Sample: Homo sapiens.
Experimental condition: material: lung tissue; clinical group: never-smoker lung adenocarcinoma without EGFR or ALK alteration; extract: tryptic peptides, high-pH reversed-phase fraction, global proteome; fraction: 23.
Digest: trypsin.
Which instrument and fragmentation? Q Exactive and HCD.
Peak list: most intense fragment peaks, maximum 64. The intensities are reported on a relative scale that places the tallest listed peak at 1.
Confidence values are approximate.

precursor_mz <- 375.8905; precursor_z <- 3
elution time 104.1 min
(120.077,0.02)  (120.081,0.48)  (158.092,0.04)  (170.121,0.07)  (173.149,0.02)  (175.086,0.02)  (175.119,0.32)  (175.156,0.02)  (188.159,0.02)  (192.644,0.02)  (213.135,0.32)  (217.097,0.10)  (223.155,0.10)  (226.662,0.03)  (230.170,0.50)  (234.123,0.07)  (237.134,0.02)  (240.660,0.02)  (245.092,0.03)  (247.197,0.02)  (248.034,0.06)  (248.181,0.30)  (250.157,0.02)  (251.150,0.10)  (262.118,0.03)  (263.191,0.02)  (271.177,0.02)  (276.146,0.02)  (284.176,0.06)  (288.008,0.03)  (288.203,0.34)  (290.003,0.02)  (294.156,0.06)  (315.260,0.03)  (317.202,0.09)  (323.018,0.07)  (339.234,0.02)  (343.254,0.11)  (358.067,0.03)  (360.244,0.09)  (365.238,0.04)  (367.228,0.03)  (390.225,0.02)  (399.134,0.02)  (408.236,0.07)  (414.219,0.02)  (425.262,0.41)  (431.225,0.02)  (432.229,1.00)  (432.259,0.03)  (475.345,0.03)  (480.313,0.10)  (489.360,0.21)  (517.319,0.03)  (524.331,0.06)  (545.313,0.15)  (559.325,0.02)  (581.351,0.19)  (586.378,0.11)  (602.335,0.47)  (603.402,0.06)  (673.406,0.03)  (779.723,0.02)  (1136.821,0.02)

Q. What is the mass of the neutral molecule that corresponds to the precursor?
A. 1124.650 Da. Working: subtract the proton mass 1.00728 from the m/z, then multiply by 3.

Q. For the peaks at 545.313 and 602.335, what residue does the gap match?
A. With a residue mass of 57.021, glycine (G) matches the gap of 57.022.

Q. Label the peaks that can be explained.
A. 158.092 y1-NH3 | 175.119 y1 | 213.135 y3++ | 223.155 internal HL-CO | 230.170 whole tag | 237.134 internal VH | 251.150 internal HL | 271.177 y2-NH3 | 288.203 y2 | 294.156 internal GVH | 317.202 b1 | 408.236 y3-NH3 | 414.219 b2-H2O | 425.262 y3 | 432.229 b2 | 517.319 a3 | 524.331 y4 | 545.313 b3 | 581.351 y5 | 602.335 b4

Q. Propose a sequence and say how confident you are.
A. [+229.1629]-SDLGVHLR (high, 99%)

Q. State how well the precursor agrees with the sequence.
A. Computed m/z 375.8908, giving -0.7 ppm error.

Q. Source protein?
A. Transcriptional repressor CTCF (CTCF, P49711), residues 450 to 457.

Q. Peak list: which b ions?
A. b1, b2, b3 and b4.

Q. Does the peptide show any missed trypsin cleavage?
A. Missed cleavages: none.